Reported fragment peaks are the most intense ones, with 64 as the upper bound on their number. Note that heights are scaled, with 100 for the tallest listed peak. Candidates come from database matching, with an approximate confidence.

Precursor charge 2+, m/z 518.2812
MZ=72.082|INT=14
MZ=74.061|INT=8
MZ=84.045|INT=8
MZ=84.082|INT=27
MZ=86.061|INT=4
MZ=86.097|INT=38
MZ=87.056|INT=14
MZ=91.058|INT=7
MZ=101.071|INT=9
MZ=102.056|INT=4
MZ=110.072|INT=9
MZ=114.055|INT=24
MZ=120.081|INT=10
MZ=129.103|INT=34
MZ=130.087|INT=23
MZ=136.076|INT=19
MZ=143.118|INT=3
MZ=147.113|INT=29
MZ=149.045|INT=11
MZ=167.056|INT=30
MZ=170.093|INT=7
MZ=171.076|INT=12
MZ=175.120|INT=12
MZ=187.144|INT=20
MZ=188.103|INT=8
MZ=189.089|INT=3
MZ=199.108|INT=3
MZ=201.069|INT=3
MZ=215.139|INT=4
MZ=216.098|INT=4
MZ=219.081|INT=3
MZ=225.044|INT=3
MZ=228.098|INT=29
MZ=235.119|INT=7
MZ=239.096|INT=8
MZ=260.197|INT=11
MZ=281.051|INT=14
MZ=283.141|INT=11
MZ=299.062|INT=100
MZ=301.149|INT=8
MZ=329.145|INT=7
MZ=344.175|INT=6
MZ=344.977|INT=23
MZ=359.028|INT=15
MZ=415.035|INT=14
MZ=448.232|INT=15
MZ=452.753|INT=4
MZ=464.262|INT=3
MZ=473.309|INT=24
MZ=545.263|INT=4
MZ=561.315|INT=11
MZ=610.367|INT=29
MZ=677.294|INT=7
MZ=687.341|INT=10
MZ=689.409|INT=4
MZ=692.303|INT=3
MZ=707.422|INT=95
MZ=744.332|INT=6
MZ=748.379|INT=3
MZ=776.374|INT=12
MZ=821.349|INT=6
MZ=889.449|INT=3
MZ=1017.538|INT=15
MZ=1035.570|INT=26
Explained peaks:
| m/z | ion |
|---|---|
| 147.11 | y1 |
| 260.20 | y2 |
| 473.31 | y5 |
| 610.37 | y6 |
| 707.42 | y7 |
| 114.06 | b1 |
| 228.10 | b2 |
| 329.15 | b3 |
| 677.29 | b7 |
| 776.37 | b8 |
| 889.45 | b9 |
| 129.10 | y1-H2O |
| 130.09 | y1-NH3 |
| 452.75 | y9-H2O 2+ |
| 86.06 | a1 |
| 301.15 | a3 |
| 748.38 | a8 |
| 448.23 | internal PHGGV |
| 561.32 | internal PHGGVL |
| 72.08 | immonium V |
| 74.06 | immonium T |
| 84.08 | immonium K-NH3 |
| 86.10 | immonium L/I |
| 87.06 | immonium N |
| 110.07 | immonium H |
Proposed peptides:
#1 (+42.01)-ANTPHGGVLK - firm
Formula: C45H74N14O14
Error: -2.9 ppm
Matched intensity: 51%
Bonds covered: 8 of 9
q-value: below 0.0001
From protein: Sulfate adenylyltransferase (MET3, A0A2J8BT29)
Protein positions: 2-11
Taxon: Verticillium dahliae
Observed mass: 1034.548 Da
Order not shown by the fragments: none

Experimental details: Origin (species): Verticillium dahliae JR2. The study characterises the four velvet proteins of the plant-pathogenic fungus Verticillium dahliae (Vel1, Vel2, Vel3, Vos1) in development, secondary metabolism and tomato infection. For the proteomics part, GFP-tagged velvet proteins were affinity-purified from vegetative mycelium with GFP-Trap beads and compared with free GFP and wild-type controls to find interaction partners. Sample details: strain: JR2; material: mycelium; medium: potato dextrose medium; time: 72 h growth; extract: GFP-Trap affinity pull-down. Protein cleavage by trypsin. MS used: Q Exactive HF. Where isotope peaks gave a fragment's charge, it was converted to its singly charged m/z.